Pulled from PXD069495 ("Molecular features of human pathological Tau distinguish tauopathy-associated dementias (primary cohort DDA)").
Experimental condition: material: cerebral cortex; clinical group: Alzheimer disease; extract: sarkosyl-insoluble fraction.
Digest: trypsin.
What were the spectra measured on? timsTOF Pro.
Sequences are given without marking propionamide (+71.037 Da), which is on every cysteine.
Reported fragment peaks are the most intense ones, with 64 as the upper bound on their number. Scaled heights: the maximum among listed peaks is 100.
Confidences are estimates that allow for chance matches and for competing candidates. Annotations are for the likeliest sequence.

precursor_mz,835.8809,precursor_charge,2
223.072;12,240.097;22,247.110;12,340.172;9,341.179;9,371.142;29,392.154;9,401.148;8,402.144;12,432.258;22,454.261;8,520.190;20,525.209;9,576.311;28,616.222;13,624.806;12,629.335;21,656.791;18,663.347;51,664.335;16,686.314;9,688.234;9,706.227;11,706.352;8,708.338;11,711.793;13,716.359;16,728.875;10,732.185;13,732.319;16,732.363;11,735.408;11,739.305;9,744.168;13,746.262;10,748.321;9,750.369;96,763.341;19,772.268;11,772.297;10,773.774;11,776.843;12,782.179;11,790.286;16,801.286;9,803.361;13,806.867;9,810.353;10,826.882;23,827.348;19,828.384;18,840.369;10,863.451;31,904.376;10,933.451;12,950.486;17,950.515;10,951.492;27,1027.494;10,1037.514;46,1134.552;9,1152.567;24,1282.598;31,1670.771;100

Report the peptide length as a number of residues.
16 residues.

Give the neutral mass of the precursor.
1669.747 Da. Working: subtract the proton mass 1.00728 from the m/z, then multiply by 2.

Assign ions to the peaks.
432.258 = y4, 576.311 = y6 +GS, 663.347 = y7 +S, 750.369 = y8 +S, 863.451 = y9 +I, 950.486 = y10 +S, 1037.514 = y11 +S, 1282.598 = y13 +MN, 520.190 = b4, 732.363 = y8-H2O, 933.451 = y10-NH3, 1134.552 = y12-NH3, 240.097 = b2-H2O, 371.142 = b3-H2O, 616.222 = b5-H2O, 790.286 = b7-H2O, 826.882 = precursor-H2O^2+, 827.348 = precursor-NH3^2+

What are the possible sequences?
1. EQMMNSSISSGSGSLR, probability 0.99

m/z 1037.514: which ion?
mz=1037.514; ion=y11; description=the last 11 residues (SSISSGSGSLR), charge 1+

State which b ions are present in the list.
b4.

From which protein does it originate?
Disks large homolog 1 (DLG1, Q12959), residues 562 to 577.